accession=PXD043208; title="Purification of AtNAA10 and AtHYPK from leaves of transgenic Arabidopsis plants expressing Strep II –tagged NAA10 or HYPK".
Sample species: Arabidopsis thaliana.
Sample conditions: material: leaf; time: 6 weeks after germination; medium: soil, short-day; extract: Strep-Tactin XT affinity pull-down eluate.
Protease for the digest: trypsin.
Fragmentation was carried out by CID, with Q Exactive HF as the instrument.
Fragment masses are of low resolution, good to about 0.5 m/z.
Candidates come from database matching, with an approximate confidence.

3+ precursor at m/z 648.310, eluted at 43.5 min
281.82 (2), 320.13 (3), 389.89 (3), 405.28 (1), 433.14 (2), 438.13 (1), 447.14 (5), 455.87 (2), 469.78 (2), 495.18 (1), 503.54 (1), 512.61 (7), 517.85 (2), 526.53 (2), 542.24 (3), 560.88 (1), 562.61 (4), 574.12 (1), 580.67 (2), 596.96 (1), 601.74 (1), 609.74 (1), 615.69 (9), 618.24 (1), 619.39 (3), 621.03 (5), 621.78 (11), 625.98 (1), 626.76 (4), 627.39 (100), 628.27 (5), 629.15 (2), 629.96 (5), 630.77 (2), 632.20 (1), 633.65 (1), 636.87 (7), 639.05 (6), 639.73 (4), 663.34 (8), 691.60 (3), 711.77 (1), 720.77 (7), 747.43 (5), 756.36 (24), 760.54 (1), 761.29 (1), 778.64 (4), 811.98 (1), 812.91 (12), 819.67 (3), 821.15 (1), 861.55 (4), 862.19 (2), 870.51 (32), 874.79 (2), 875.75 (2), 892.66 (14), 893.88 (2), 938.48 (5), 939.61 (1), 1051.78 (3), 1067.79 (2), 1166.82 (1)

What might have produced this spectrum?
GM(ox)DLADRYINSEC(cam)VKR, probability 99%

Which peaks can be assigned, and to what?
320.13 b(3); 389.89 y(6)(2+); 447.14 y(7)(2+); 526.53 b(9)(2+); 562.61 y(4); 580.67 y(14)(3+); 619.39 b(6); 663.34 y(10)(2+); 720.77 y(11)(2+); 756.36 y(12)(2+); 778.64 y(6); 812.91 y(13)(2+); 892.66 y(7); 938.48 b(8); 939.61 b(8) M+1; 1051.78 b(9)

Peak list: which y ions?
y4, y6, y7, y10, y11, y12, y13 and y14.